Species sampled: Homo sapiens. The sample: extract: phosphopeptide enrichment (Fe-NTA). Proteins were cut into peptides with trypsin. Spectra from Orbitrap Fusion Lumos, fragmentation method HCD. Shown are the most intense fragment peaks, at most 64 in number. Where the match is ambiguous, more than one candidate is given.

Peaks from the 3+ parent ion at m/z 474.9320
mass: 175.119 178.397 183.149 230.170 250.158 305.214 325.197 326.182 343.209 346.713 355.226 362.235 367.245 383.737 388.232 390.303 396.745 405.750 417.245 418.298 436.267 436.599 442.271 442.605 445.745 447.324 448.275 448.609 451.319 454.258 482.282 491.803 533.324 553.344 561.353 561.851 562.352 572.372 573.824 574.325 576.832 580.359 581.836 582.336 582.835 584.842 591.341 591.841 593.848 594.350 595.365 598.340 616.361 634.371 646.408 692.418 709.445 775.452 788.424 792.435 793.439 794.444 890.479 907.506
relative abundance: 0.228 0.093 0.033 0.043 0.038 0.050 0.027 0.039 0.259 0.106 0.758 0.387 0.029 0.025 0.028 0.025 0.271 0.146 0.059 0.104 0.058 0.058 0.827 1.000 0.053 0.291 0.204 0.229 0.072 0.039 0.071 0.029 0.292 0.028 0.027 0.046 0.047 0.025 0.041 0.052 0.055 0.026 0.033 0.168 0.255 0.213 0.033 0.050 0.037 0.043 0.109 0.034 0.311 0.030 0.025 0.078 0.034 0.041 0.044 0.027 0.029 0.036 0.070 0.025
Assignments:
y1+ 175.119
y3+ 343.209
y4++ 250.158
y6+ 709.445
y6++ 355.226
b1+ 418.298
b2+ 533.324
y3-H2O+ 325.197
y3-NH3+ 326.182
y4-NH3+ 482.282
y5-NH3+ 595.365
y6-NH3+ 692.418
y6-NH3++ 346.713
y7-H3PO4++ 396.745
y8-H3PO4+ 907.506
y8-H3PO4++ 454.258
b3-H3PO4+ 616.361
b6-H3PO4++ 491.803
a1+ 390.303
precursor-H3PO4+++ 442.271
internal PLR 367.245
intact tag 305.214
precursor-H3PO4+++ M+1 442.605
Suggested sequence: (tmtpro)-LDT(ph)PLRPAR
Confidence in the match: 0.99
Close rivals: nothing close
Modified residues: a TMTpro tag on the N-terminus and phosphorylation on T3; Elemental formula: C53[13C]7H105N16[15N]2O19P; Calculated monoisotopic mass: 1421.7717 Da; Precursor mass error: +1.8 ppm; Share of listed intensity explained: 59%; Backbone bonds with an ion: 6 of 8; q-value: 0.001; Protein: T-lymphocyte surface antigen Ly-9 (LY9, Q9HBG7); Position in protein: 518-526; Species: Homo sapiens; Measured neutral mass: 1421.774 Da; Order taken from the database: P4-L5, P7-A8